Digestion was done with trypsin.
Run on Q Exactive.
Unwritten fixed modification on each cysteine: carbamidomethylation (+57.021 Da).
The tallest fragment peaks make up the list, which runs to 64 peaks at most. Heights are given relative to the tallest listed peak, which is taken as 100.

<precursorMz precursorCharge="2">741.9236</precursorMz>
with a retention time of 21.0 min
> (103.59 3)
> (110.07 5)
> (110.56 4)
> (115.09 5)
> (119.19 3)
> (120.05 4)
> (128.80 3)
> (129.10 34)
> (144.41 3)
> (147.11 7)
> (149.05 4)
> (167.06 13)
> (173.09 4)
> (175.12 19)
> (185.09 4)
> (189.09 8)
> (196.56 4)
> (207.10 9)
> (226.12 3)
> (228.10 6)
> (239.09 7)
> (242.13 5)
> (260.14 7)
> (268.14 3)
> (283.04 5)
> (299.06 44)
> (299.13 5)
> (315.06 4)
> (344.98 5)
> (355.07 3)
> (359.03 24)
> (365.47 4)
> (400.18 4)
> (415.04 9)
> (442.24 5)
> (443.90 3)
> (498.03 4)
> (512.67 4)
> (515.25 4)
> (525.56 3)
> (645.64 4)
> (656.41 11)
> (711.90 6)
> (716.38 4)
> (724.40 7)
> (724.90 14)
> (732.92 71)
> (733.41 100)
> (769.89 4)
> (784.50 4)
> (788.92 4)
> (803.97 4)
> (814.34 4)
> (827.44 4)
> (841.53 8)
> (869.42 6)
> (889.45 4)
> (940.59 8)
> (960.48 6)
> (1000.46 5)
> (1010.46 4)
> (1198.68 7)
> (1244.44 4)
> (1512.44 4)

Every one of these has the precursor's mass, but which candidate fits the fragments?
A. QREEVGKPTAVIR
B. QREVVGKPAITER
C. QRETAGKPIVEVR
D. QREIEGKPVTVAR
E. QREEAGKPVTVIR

Select A (QREEVGKPTAVIR). Looking at matched b and y ions, we get 7 for A, 2 for B, 3 for C, 2 for D and 3 for E.

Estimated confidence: high
Annotated peaks: 733.41 = precursor-NH3++, 732.92 = precursor-H2O++, 175.12 = y1, 656.41 = y6, 841.53 = y8, 940.59 = y9, 1198.68 = y11, 827.44 = b7, 784.50 = y7, 268.14 = b2-NH3